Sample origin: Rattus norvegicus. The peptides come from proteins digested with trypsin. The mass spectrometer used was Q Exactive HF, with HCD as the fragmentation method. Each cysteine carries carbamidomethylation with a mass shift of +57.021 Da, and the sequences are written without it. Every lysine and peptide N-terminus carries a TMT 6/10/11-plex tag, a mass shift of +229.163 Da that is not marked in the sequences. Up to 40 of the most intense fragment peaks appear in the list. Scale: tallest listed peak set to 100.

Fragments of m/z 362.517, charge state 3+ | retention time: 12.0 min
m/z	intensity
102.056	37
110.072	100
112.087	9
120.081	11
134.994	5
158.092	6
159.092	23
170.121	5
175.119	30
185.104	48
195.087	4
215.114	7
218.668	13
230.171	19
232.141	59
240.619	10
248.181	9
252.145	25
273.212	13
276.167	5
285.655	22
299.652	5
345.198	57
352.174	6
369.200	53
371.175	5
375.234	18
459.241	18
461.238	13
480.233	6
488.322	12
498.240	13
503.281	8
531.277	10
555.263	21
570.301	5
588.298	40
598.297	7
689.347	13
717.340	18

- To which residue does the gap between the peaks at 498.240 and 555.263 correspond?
  The residue mass of glycine (G) is 57.021, which matches the gap of 57.023.

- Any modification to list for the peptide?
  No, there is none to report.

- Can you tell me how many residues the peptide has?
  Number of residues: 7.

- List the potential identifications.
  DWGEHGR
P(correct): 99%

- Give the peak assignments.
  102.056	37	imm E
110.072	100	imm H
112.087	9	imm R-NH3
120.081	11	?
134.994	5	?
158.092	6	y1-NH3
159.092	23	imm W
170.121	5	?
175.119	30	y1
185.104	48	y3++
195.087	4	int HG
215.114	7	y2-NH3
218.668	13	?
230.171	19	intact tag
232.141	59	y2
240.619	10	y4-H2O++
248.181	9	?
252.145	25	?
273.212	13	?
276.167	5	?
285.655	22	?
299.652	5	?
345.198	57	b1
352.174	6	y3-NH3
369.200	53	y3
371.175	5	y6++
375.234	18	?
459.241	18	?
461.238	13	?
480.233	6	y4-H2O
488.322	12	?
498.240	13	y4
503.281	8	a2
531.277	10	b2
555.263	21	y5
570.301	5	?
588.298	40	b3
598.297	7	?
689.347	13	a4
717.340	18	b4

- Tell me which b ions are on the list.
  b1, b2, b3 and b4.

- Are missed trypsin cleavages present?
  The peptide contains none.

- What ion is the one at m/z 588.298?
  That peak, m/z 588.298, is b3: the first 3 residues (DWG), charge 1+.